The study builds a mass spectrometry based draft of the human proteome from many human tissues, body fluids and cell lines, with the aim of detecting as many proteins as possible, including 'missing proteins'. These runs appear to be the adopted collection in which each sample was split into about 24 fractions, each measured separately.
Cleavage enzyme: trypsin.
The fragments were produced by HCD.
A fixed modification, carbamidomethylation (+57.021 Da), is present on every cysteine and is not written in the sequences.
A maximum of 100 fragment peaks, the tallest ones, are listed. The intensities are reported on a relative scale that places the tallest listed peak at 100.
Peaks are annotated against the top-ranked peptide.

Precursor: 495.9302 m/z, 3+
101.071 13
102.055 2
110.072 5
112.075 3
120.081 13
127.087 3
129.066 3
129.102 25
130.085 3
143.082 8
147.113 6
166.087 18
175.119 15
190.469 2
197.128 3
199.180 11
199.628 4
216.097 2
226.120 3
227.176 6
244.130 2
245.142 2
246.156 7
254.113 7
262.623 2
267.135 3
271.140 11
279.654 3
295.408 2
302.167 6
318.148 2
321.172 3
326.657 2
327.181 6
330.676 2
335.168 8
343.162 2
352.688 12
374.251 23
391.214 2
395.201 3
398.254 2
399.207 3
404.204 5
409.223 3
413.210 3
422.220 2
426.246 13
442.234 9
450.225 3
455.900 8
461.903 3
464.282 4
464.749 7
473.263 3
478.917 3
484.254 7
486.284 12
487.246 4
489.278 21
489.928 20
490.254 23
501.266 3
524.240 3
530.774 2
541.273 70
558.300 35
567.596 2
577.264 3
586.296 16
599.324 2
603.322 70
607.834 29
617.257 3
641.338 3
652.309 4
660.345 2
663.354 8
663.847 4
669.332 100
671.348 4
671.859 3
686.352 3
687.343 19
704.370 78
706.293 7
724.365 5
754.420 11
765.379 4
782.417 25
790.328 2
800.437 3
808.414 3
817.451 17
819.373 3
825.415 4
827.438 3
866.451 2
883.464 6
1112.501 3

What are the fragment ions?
{"y1": 175.119, "y2": 246.156, "y3": 374.251, "y4": 489.278, "y4++": 245.142, "y5": 603.322, "y5++": 302.167, "y6": 704.370, "y6++": 352.688, "y7": 817.451, "y8++": 473.263, "y9++": 530.774, "b2": 327.181, "b3": 426.246, "b4": 541.273, "b4++": 271.140, "b5": 669.332, "b5++": 335.168, "b6": 782.417, "b7": 883.464, "b7++": 442.234, "y5-NH3": 586.296, "y6-H2O": 686.352, "y6-NH3": 687.343, "y8-NH3++": 464.749, "b5-NH3": 652.309, "b5-NH3++": 326.657, "a3": 398.254, "a5": 641.338, "a6": 754.420, "precursor-H2O+++": 489.928, "precursor-NH3+++": 490.254, "int(TN)": 216.097, "int(DK)": 244.130, "int(QVD)": 343.162, "imm Q": 101.071}

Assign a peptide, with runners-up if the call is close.
[Acetyl]-RQVDQLTNDKAR, 99%

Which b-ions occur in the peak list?
b2, b3, b4, b5, b6 and b7.

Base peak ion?
m/z 669.332, ion b5, the first 5 residues (RQVDQ), charge 1+.

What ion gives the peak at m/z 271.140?
The ion observed at m/z 271.140 is b4++. It represents the first 4 residues (RQVD), charge 2+.

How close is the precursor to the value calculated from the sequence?
Calculated m/z: 495.9305; error: -0.5 ppm.